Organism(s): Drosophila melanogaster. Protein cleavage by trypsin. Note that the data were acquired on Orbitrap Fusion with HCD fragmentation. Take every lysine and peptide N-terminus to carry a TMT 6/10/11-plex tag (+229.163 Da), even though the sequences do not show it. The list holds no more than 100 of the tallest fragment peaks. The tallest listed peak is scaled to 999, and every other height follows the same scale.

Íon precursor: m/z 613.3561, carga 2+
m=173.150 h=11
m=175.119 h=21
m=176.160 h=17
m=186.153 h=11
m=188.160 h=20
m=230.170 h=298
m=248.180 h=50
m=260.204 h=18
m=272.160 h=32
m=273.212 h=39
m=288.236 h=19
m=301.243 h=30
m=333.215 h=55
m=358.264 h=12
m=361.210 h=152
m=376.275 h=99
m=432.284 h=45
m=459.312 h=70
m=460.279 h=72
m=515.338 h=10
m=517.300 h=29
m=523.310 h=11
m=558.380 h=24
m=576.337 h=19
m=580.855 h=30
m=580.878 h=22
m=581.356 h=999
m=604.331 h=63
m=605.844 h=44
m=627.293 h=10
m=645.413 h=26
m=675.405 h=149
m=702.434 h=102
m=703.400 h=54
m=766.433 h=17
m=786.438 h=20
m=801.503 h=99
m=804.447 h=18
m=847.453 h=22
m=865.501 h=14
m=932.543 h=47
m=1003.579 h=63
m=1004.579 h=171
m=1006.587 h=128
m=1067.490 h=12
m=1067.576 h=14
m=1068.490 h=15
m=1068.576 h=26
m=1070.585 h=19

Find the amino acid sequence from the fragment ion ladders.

The precursor sits at m/z 613.3561 with charge 2+, so the neutral mass is 1224.698 Da.

y series, read from the C-terminus, beginning at water plus a proton (19.018):
y1 376.275: +357.257 = K(+229.16)
y2 523.310: +147.035 = M(+15.99)
y? 766.433: +243.123 = a gap consistent with R + S
y? 865.501: +99.068 = V
Between the last y ion and the whole peptide (MH+): 360.20 = M with the terminal +229.16

b series, read from the N-terminus, starting from a proton (1.007):
b1 361.210: +360.203 = M with the terminal +229.16
b2 460.279: +99.069 = V
b3 517.300: +57.021 = G
b4 604.331: +87.031 = S
b5 703.400: +99.069 = V
What remains between the final b ion and the whole peptide (MH+, less water)? 504.29 = a gap consistent with K(+229.16) + M(+15.99)

The peptide assignment is MVGSVM(+15.99)K, for which the calculated mass is 1224.698 Da.

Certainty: 99%
Ion assignments:
  581.36 precursor-64^2
  230.17 tag ion
  361.21 b_1
  675.41 a_5
  702.43 y_5-64
  376.28 y_1
  801.50 y_6-64
  460.28 b_2
  459.31 y_2-64
  604.33 b_4
  333.22 a_1
  703.40 b_5
  432.28 a_2
  517.30 b_3
  645.41 y_4-64
  558.38 y_3-64
  786.44 b_6-64
  576.34 a_4
  766.43 y_5
  865.50 y_6
  358.26 y_1-18
  523.31 y_2